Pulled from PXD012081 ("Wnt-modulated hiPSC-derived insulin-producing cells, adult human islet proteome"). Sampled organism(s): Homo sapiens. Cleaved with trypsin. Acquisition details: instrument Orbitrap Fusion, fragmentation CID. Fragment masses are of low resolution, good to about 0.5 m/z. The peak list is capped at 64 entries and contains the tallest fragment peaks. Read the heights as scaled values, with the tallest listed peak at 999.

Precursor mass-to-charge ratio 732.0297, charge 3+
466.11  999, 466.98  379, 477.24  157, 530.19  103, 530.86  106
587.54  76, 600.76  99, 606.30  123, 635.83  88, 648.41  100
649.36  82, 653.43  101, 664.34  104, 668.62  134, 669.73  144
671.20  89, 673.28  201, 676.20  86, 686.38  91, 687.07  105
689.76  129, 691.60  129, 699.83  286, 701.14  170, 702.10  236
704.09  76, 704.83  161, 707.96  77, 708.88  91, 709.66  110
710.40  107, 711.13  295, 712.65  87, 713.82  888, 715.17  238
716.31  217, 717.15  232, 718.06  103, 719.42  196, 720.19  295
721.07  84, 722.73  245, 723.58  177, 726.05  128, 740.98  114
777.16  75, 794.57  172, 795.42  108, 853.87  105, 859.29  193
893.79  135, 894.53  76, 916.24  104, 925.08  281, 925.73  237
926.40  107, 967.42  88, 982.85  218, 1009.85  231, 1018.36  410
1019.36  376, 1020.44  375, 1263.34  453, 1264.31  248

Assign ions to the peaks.
477.24 y4; 606.30 y5 +E; 1263.34 y13; 689.76 y14^2 +D; 925.73 y17^2 +GGK(+229.16); 466.11 b5^2; 673.28 b10^2; 702.10 b11^2 +G; 1264.31 y13 iso1

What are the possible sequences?
(+229.16)-DGGK(+229.16)DGAGTQGGEESQSR (prob. 0.99)

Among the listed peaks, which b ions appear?
b5, b10 and b11.

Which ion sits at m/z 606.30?
The identity of the m/z 606.30 peak is y5: the last 5 residues (ESQSR), charge 1+.

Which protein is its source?
E3 ubiquitin-protein ligase TRIM56 (TRIM56, Q9BRZ2), residues 378 to 395.